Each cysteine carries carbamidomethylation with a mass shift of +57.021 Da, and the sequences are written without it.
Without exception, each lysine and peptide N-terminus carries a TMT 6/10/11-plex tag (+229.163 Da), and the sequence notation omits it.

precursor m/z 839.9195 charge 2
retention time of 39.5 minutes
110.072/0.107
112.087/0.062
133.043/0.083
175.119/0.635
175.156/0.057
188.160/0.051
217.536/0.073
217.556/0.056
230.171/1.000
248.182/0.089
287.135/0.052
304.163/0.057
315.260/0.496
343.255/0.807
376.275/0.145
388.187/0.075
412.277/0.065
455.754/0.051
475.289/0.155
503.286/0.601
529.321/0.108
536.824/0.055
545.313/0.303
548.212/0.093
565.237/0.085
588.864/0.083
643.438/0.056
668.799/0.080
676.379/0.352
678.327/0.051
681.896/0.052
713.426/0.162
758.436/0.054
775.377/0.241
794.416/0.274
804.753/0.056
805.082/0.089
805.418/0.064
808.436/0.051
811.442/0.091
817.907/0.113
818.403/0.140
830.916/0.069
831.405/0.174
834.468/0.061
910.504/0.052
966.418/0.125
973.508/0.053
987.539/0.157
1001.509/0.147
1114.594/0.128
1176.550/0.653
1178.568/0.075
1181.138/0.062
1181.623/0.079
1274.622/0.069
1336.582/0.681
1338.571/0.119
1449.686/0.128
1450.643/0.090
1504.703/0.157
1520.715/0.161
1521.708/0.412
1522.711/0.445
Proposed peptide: ICPLQCICTER (0.99)
Elemental formula: C66[13C]4H120N19[15N]O21S3
Matched intensity: 58%
Cleavages seen: 8 of 10
Peptide ends: one end was not made by the enzyme
Interpreted peaks:
mz,ion
112.087,Imm-R-NH3
133.043,Imm-C(cam)
175.119,y(1)
230.171,cleaved tag
287.135,y(2)-NH3
304.163,y(2)
315.260,a(1)
343.255,b(1)
388.187,y(3)-NH3
475.289,a(2)
503.286,b(2)
548.212,y(4)-NH3
565.237,y(4)
668.799,y(10)++
678.327,y(5)
713.426,b(4)
830.916,prec-H2O++
831.405,prec-NH3++
966.418,y(7)
1001.509,b(6)
1114.594,b(7)
1176.550,y(9)
1274.622,b(8)
1336.582,y(10)
1504.703,b(10)

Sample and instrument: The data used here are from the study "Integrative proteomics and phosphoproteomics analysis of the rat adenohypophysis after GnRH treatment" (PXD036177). Species sampled: Rattus norvegicus. Sample details: material: adenohypophysis; multiplexed conditions: negative control and GnRH (gonadorelin) treated. Digestion protease: trypsin. Fragmentation: HCD; instrument: Q Exactive HF.